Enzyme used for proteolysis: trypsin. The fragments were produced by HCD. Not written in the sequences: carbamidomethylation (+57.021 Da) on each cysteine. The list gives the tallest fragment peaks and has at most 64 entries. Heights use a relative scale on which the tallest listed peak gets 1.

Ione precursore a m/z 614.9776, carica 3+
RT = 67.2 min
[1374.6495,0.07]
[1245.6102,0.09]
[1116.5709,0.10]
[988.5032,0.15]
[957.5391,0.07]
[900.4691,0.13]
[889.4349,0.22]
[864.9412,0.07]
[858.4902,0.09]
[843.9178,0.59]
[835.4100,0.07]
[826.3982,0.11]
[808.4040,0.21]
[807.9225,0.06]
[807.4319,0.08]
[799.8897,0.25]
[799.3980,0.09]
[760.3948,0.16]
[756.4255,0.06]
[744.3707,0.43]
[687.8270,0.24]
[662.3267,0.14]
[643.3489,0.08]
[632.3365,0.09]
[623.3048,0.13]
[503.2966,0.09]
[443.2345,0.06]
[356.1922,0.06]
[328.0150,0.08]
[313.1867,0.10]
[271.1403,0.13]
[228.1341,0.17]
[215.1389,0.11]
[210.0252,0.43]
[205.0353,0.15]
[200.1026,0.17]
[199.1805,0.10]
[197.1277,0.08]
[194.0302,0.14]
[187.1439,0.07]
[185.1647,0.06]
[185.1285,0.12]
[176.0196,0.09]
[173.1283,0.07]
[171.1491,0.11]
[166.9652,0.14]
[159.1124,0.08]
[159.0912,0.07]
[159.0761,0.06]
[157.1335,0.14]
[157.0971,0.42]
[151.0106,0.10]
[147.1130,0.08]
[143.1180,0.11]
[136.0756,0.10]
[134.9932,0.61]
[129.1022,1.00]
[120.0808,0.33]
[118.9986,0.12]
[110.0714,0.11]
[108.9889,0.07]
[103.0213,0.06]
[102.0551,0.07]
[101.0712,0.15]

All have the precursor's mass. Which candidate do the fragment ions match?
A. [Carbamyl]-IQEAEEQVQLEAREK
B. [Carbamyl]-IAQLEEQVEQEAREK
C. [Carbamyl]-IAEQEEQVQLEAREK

B; [Carbamyl]-IAQLEEQVEQEAREK.

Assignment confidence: 99%
Annotation:
147.1130  y1+ +K
503.2966  y4+ +ARE
632.3365  y5+ +E
760.3948  y6+ +Q
889.4349  y7+ +E
988.5032  y8+ +V
1116.5709  y9+ +Q
1245.6102  y10+ +E
623.3048  y10++
1374.6495  y11+ +E
687.8270  y11++
744.3707  y12++ +L
808.4040  y13++ +Q
843.9178  y14++ +A
157.0971  b1+ +[Carbamyl]-I
228.1341  b2+ +A
356.1922  b3+ +Q
799.3980  y13-H2O++
799.8897  y13-NH3++
835.4100  y14-NH3++
129.1022  a1+
200.1026  internal AQ
313.1867  internal AQL
101.0712  immonium Q
102.0551  immonium E